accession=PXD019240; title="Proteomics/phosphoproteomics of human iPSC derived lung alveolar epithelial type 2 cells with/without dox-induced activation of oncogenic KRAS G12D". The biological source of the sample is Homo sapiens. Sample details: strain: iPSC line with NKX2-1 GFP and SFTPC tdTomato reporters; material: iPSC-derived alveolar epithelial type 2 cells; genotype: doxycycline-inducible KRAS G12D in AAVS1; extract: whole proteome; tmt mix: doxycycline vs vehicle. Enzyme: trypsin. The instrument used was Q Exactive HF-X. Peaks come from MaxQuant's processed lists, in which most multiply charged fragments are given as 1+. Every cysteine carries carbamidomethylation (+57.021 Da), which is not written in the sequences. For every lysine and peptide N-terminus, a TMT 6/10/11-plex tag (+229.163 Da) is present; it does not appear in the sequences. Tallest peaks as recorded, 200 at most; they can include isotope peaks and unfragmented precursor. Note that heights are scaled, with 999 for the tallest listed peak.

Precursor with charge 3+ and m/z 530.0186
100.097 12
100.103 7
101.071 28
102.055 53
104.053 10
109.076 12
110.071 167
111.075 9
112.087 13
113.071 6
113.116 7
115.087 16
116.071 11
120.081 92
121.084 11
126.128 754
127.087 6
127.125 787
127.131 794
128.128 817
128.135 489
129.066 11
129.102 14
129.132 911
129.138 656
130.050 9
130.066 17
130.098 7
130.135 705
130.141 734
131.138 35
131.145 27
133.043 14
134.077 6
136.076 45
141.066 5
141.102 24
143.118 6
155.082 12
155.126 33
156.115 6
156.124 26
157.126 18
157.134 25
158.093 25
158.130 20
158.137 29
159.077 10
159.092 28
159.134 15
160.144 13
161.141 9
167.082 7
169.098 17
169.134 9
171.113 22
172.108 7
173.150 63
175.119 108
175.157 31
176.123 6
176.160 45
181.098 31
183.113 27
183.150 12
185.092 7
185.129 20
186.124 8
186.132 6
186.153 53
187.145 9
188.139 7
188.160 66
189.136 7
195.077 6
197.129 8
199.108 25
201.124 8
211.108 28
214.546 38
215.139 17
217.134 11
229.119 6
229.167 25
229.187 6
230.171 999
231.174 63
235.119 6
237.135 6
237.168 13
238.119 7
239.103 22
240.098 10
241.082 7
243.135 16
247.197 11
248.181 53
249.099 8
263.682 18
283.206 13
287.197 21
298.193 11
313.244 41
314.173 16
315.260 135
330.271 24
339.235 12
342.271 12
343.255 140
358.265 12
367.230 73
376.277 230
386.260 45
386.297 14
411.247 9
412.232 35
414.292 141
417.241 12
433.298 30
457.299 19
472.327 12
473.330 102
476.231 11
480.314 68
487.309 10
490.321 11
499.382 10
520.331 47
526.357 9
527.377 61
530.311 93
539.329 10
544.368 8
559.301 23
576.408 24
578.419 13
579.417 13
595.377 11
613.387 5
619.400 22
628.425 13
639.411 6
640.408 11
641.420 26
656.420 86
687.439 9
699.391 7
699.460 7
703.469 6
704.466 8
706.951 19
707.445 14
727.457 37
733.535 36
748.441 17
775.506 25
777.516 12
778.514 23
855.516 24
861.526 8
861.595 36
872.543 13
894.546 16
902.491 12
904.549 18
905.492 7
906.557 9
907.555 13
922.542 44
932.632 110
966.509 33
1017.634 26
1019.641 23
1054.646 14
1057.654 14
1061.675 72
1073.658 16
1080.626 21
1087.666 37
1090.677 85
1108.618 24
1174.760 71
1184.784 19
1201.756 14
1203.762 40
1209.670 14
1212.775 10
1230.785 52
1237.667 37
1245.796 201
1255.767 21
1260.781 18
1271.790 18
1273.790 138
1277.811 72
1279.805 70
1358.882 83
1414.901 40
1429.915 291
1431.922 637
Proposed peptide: IALEAQKK
ID confidence: secure
Modified residues: only the fixed ones | Precursor mass error: +0.7 ppm | Bond coverage: 7 of 7 | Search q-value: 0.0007 | Observed mass: 1587.034 Da
Peak identities:
230.17	cleaved tag
129.13	reporter ion
128.13	reporter ion
127.13	reporter ion
127.13	reporter ion
126.13	reporter ion
130.14	reporter ion
130.14	reporter ion
129.14	reporter ion
128.14	reporter ion
376.28	y1
1245.80	y7
414.29	b2
343.26	b1
315.26	a1
932.63	y4
656.42	b4
1061.68	y5
1174.76	y6
231.17	cleaved tag iso1
527.38	b3
102.06	imm(E)
727.46	b5
861.60	y3
733.54	y2
131.14	reporter ion
101.07	imm(Q)
131.15	reporter ion
855.52	b6
1184.78	a7
314.17	int(ALE)
386.30	a2
628.43	a4
358.27	y1-18
499.38	a3
1212.78	b7
699.46	a5